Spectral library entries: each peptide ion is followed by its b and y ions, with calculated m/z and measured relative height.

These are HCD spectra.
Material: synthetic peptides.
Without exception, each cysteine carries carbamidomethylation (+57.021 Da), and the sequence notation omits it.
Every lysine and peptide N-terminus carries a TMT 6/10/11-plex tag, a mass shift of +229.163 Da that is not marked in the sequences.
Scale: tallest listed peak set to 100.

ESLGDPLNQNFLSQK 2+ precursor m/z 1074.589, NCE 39
mz[359.213]=43.0 <b1+>
mz[376.276]=39.0 <y1+>
mz[446.245]=40.0 <b2+>
mz[504.334]=17.0 <y2+>
mz[559.329]=16.0 <b3+>
mz[591.366]=37.0 <y3+>
mz[616.350]=13.0 <b4+>
mz[704.450]=14.0 <y4+>
mz[731.377]=100.0 <b5+>
mz[828.430]=3.0 <b6+>
mz[851.519]=7.0 <y5+>
mz[941.514]=4.0 <b7+>
mz[965.562]=6.0 <y6+>
mz[1055.557]=4.0 <b8+>
mz[1093.620]=3.0 <y7+>
mz[1183.616]=2.0 <b9+>
mz[1207.663]=3.0 <y8+>
mz[1297.659]=2.0 <b10+>
mz[1417.800]=6.0 <y10+>

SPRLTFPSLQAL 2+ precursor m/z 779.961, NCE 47
mz[132.102]=70.7 <y1+>
mz[203.139]=21.2 <y2+>
mz[317.202]=100.0 <b1+>
mz[466.282]=30.3 <b6++>
mz[514.808]=37.4 <b7++>
mz[558.324]=68.7 <b8++>
mz[570.356]=30.3 <b3+>
mz[614.866]=14.1 <b9++>
mz[628.366]=6.1 <y6+>
mz[678.896]=10.1 <b10++>
mz[683.440]=5.1 <b4+>
mz[784.488]=16.2 <b5+>
mz[931.556]=20.2 <b6+>
mz[1115.641]=29.3 <b8+>
mz[1242.720]=4.0 <y11+>

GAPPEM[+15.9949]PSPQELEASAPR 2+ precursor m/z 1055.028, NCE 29
mz[175.119]=3.3 <y1+>
mz[272.172]=10.0 <y2+>
mz[287.192]=16.7 <b1+>
mz[343.209]=3.3 <y3+>
mz[358.229]=100.0 <b2+>
mz[430.241]=3.3 <y4+>
mz[455.282]=13.3 <b3+>
mz[501.278]=20.0 <y5+>
mz[630.321]=6.7 <y6+>
mz[681.377]=30.0 <b5+>
mz[743.405]=13.3 <y7+>
mz[828.412]=20.0 <b6+>
mz[872.447]=3.3 <y8+>
mz[876.417]=83.3 <y16++>
mz[1012.497]=6.7 <b8+>
mz[1097.559]=23.3 <y10+>
mz[1184.591]=6.7 <y11+>
mz[1281.643]=56.7 <y12+>
mz[1428.679]=6.7 <y13+>
mz[1654.774]=6.7 <y15+>
mz[1751.827]=20.0 <y16+>

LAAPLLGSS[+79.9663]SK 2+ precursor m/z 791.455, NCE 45
mz[343.254]=72.0 <b1+>
mz[376.276]=25.0 <y1+>
mz[414.291]=100.0 <b2+>
mz[463.308]=17.0 <y2+>
mz[485.328]=60.0 <b3+>
mz[582.381]=6.0 <b4+>
mz[695.465]=15.0 <b5+>
mz[808.549]=4.0 <b6+>
mz[865.571]=4.0 <b7+>

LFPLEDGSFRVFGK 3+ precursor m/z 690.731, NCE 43
mz[343.254]=100.0 <b1+>
mz[376.276]=13.0 <y1+>
mz[418.271]=3.0 <y5++>
mz[433.297]=32.0 <y2+>
mz[490.323]=61.0 <b2+>
mz[491.805]=3.0 <y6++>
mz[535.321]=1.0 <y7++>
mz[563.832]=78.0 <y8++>
mz[580.366]=36.0 <y3+>
mz[587.375]=3.0 <b3+>
mz[621.346]=8.0 <y9++>
mz[679.434]=18.0 <y4+>
mz[685.867]=3.0 <y10++>
mz[696.380]=3.0 <b10++>
mz[700.460]=9.0 <b4+>
mz[742.409]=3.0 <y11++>
mz[790.935]=24.0 <y12++>
mz[829.502]=5.0 <b5+>
mz[864.470]=12.0 <y13++>
mz[944.529]=9.0 <b6+>
mz[1001.551]=2.0 <b7+>
mz[1088.583]=3.0 <b8+>
mz[1126.657]=4.0 <y8+>
mz[1241.684]=1.0 <y9+>
mz[1370.727]=2.0 <y10+>
mz[1580.863]=1.0 <y12+>

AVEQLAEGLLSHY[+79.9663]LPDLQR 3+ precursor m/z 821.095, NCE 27
mz[175.119]=22.0 <y1+>
mz[301.207]=7.0 <b1+>
mz[303.178]=12.0 <y2+>
mz[400.276]=6.0 <b2+>
mz[416.262]=100.0 <y3+>
mz[529.318]=8.0 <b3+>
mz[531.289]=3.0 <y4+>
mz[561.261]=54.0 <y8++>
mz[604.777]=75.0 <y9++>
mz[628.341]=57.0 <y5+>
mz[657.377]=13.0 <b4+>
mz[661.319]=34.0 <y10++>
mz[717.861]=9.0 <y11++>
mz[739.414]=25.0 <b12++>
mz[741.425]=29.0 <y6+>
mz[746.371]=34.0 <y12++>
mz[770.461]=18.0 <b5+>
mz[810.893]=9.0 <y13++>
mz[841.498]=15.0 <b6+>
mz[846.411]=5.0 <y14++>
mz[860.929]=48.0 <b13++>
mz[917.471]=50.0 <b14++>
mz[966.983]=3.0 <y16++>
mz[970.541]=18.0 <b7+>
mz[984.455]=30.0 <y7+>
mz[1023.511]=47.0 <b16++>
mz[1027.562]=26.0 <b8+>
mz[1080.053]=9.0 <b17++>
mz[1081.038]=7.0 <y18++>
mz[1121.514]=18.0 <y8+>
mz[1140.646]=20.0 <b9+>
mz[1144.082]=9.0 <b18++>
mz[1208.546]=25.0 <y9+>
mz[1253.730]=17.0 <b10+>
mz[1321.630]=8.0 <y10+>
mz[1340.762]=9.0 <b11+>

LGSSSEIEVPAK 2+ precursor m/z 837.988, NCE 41
mz[343.254]=26.0 <b1+>
mz[376.276]=46.0 <y1+>
mz[400.276]=15.0 <b2+>
mz[447.313]=9.0 <y2+>
mz[487.308]=15.0 <b3+>
mz[544.366]=100.0 <y3+>
mz[574.340]=12.0 <b4+>
mz[643.434]=14.0 <y4+>
mz[661.372]=14.0 <b5+>
mz[772.477]=4.0 <y5+>
mz[790.414]=59.0 <b6+>
mz[885.561]=3.0 <y6+>
mz[903.498]=26.0 <b7+>
mz[1032.541]=51.0 <b8+>
mz[1131.609]=10.0 <b9+>

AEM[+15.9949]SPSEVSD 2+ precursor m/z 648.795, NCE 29
mz[134.045]=10.0 <y1+>
mz[221.077]=74.0 <y2+>
mz[301.207]=2.0 <b1+>
mz[320.145]=13.0 <y3+>
mz[430.250]=6.0 <b2+>
mz[577.285]=18.0 <b3+>
mz[633.273]=5.0 <y6+>
mz[664.317]=73.0 <b4+>
mz[761.370]=1.0 <b5+>
mz[848.402]=19.0 <b6+>
mz[977.445]=100.0 <b7+>
mz[1076.513]=28.0 <b8+>

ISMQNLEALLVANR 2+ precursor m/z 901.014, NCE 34
mz[175.119]=40.0 <y1+>
mz[289.162]=9.0 <y2+>
mz[343.254]=100.0 <b1+>
mz[360.199]=27.0 <y3+>
mz[430.286]=38.0 <b2+>
mz[459.267]=22.0 <y4+>
mz[561.327]=25.0 <b3+>
mz[572.352]=15.0 <y5+>
mz[685.436]=7.0 <y6+>
mz[689.385]=22.0 <b4+>
mz[756.473]=27.0 <y7+>
mz[803.428]=19.0 <b5+>
mz[885.515]=15.0 <y8+>
mz[916.512]=15.0 <b6+>
mz[998.599]=8.0 <y9+>
mz[1045.555]=17.0 <b7+>
mz[1112.642]=13.0 <y10+>
mz[1116.592]=15.0 <b8+>
mz[1229.676]=12.0 <b9+>
mz[1240.701]=11.0 <y11+>
mz[1342.760]=7.0 <b10+>
mz[1371.741]=7.0 <y12+>
mz[1441.829]=5.0 <b11+>
mz[1458.773]=25.0 <y13+>
mz[1626.909]=2.0 <b13+>

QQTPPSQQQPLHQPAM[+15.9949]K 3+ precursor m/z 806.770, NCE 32
mz[346.204]=2.1 <y4++>
mz[358.229]=16.8 <b1+>
mz[376.276]=9.5 <y1+>
mz[478.763]=21.1 <y6++>
mz[486.287]=18.9 <b2+>
mz[523.311]=3.2 <y2+>
mz[583.831]=28.4 <y8++>
mz[587.335]=80.0 <b3+>
mz[594.348]=3.2 <y3+>
mz[684.388]=1.1 <b4+>
mz[691.401]=100.0 <y4+>
mz[711.890]=1.1 <y10++>
mz[800.426]=50.5 <b12++>
mz[819.460]=24.2 <y5+>
mz[864.455]=77.9 <b13++>
mz[867.962]=3.2 <y13++>
mz[868.473]=13.7 <b6+>
mz[912.981]=1.1 <b14++>
mz[916.488]=20.0 <y14++>
mz[948.500]=3.2 <b15++>
mz[956.518]=11.6 <y6+>
mz[967.012]=3.2 <y15++>
mz[996.531]=21.1 <b7+>
mz[1022.018]=2.1 <b16++>
mz[1031.041]=2.1 <y16++>
mz[1069.603]=3.2 <y7+>
mz[1124.590]=18.9 <b8+>
mz[1166.655]=14.7 <y8+>
mz[1252.648]=36.8 <b9+>
mz[1462.785]=14.7 <b11+>
mz[1599.844]=1.1 <b12+>

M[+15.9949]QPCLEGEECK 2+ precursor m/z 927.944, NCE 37
mz[376.276]=62.0 <y1+>
mz[377.206]=64.0 <b1+>
mz[505.264]=38.0 <b2+>
mz[536.306]=73.0 <y2+>
mz[665.349]=53.0 <y3+>
mz[675.815]=13.0 <y9++>
mz[762.348]=3.0 <b4+>
mz[794.392]=16.0 <y4+>
mz[851.413]=100.0 <y5+>
mz[875.432]=4.0 <b5+>
mz[980.456]=39.0 <y6+>
mz[1004.474]=5.0 <b6+>
mz[1093.540]=26.0 <y7+>
mz[1253.570]=13.0 <y8+>
mz[1350.623]=82.0 <y9+>
mz[1478.682]=7.0 <y10+>

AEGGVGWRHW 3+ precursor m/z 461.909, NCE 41
mz[205.097]=5.0 <y1+>
mz[301.207]=22.0 <b1+>
mz[342.156]=16.0 <y2+>
mz[371.183]=2.0 <y5++>
mz[430.250]=33.0 <b2+>
mz[487.271]=62.0 <b3+>
mz[498.257]=11.0 <y3+>
mz[521.785]=8.0 <b8++>
mz[544.293]=100.0 <b4+>
mz[643.361]=10.0 <b5+>
mz[684.336]=7.0 <y4+>
mz[700.383]=15.0 <b6+>
mz[741.358]=37.0 <y5+>
mz[840.426]=2.0 <y6+>
mz[886.462]=4.0 <b7+>
mz[897.448]=1.0 <y7+>
mz[954.469]=2.0 <y8+>

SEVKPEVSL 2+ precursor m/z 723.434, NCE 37
mz[132.102]=1.0 <y1+>
mz[219.134]=5.0 <y2+>
mz[317.202]=12.0 <b1+>
mz[318.202]=2.0 <y3+>
mz[446.245]=27.0 <b2+>
mz[447.245]=3.0 <y4+>
mz[451.281]=4.0 <y6++>
mz[451.789]=44.0 <b4++>
mz[500.316]=4.0 <b5++>
mz[500.816]=1.0 <y7++>
mz[544.298]=9.0 <y5+>
mz[545.313]=19.0 <b3+>
mz[564.837]=100.0 <b6++>
mz[565.337]=40.0 <y8++>
mz[614.371]=41.0 <b7++>
mz[657.887]=24.0 <b8++>
mz[901.556]=8.0 <y6+>
mz[902.571]=8.0 <b4+>
mz[1000.624]=3.0 <y7+>
mz[1128.667]=1.0 <b6+>
mz[1129.667]=3.0 <y8+>